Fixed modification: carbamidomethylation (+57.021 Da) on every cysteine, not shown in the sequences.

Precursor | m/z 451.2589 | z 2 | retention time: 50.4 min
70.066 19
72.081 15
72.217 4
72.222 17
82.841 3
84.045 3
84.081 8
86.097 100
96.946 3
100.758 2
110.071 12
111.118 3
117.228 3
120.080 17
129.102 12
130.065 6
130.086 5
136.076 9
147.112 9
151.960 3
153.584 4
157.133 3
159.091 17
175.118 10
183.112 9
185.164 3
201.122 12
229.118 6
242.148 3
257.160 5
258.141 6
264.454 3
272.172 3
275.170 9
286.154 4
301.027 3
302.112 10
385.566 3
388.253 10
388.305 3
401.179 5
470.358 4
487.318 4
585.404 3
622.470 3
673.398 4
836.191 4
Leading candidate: LDWVIQK
Confidence in the match: 99%
Lower-ranked matches: -
Modified residues: none; Elemental formula: C43H68N10O11; Calculated monoisotopic mass: 900.5069 Da; Source protein: Ribosomal RNA small subunit methyltransferase E (NITMOv2_2478, A0A0K2GD58); Location: 89-95; Species: Nitrospira moscoviensis; Observed mass: 900.503 Da
Fragment annotation: 86.097: immonium L/I, 159.091: immonium W, 72.081: immonium V, 201.122: a2, 129.102: y1-H2O, 388.253: y3, 302.112: internal DW, 275.170: y2, 147.112: y1, 84.081: immonium K-NH3, 258.141: y2-NH3, 229.118: b2, 257.160: y2-H2O, 130.086: y1-NH3, 401.179: internal DWV, 286.154: internal WV, 673.398: y5, 487.318: y4, 242.148: internal IQ, 84.045: immonium Q-NH3

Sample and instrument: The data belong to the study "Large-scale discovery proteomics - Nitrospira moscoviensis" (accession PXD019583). Species of origin: Nitrospira moscoviensis. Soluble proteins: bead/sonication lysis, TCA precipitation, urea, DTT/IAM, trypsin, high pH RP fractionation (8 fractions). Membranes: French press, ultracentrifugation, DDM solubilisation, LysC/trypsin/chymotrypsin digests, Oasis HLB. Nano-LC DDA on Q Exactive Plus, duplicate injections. Recorded for this sample: run type: fraction series; strain: M-1; genome: NZ_CP011801.1; material: cells; medium: NOB mineral salts medium with nitrite; setting: membrane bioreactor, steady state; extract: soluble protein fraction, high pH reversed-phase fractionated; fraction: high pH fraction 5. The sample was digested using trypsin.